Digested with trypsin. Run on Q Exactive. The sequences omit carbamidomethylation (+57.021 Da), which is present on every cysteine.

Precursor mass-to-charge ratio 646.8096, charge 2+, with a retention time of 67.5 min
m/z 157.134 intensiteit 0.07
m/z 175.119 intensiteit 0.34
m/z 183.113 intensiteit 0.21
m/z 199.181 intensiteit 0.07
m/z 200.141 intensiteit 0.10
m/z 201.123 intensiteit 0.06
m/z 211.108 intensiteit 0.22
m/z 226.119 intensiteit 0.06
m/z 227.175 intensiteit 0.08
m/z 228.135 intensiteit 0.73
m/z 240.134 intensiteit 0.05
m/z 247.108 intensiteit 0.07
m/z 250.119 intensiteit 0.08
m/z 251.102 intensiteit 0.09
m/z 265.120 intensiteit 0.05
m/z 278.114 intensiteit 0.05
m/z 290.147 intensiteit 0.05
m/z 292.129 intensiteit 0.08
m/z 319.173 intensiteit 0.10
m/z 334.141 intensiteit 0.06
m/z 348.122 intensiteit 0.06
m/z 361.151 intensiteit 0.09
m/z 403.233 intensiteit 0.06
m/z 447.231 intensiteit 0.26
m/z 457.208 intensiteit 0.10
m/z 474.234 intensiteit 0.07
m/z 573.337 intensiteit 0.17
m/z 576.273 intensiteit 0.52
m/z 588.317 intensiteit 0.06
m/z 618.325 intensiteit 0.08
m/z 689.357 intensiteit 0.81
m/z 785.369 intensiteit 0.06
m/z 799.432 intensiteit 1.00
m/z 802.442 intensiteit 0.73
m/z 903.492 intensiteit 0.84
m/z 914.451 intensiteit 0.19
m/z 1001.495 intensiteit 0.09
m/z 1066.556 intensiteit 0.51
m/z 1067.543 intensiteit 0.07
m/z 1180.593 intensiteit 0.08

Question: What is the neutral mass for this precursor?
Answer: In daltons, 1291.605, from (m/z − 1.00728) × 2.

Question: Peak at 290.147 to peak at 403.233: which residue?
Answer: A difference of 113.086 is observed; it matches leucine or isoleucine (L/I), residue mass 113.084.

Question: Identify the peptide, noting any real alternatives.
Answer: GAYSDPEGLIDR (firm)

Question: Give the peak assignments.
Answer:
y1: 175.12
y2: 290.15
y3: 403.23
y5: 573.34
y7: 799.43
y8: 914.45
y9: 1001.50
b3: 292.13
b4-H2O: 361.15

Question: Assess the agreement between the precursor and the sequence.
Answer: Referenced to the computed m/z of 646.8095, the error is +0.2 ppm.

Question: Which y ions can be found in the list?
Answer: y1, y2, y3, y5, y7, y8 and y9.

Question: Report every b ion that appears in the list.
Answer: b3.

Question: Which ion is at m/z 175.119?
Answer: At m/z 175.119 the ion is y1, which denotes the last residue (R), charge 1+.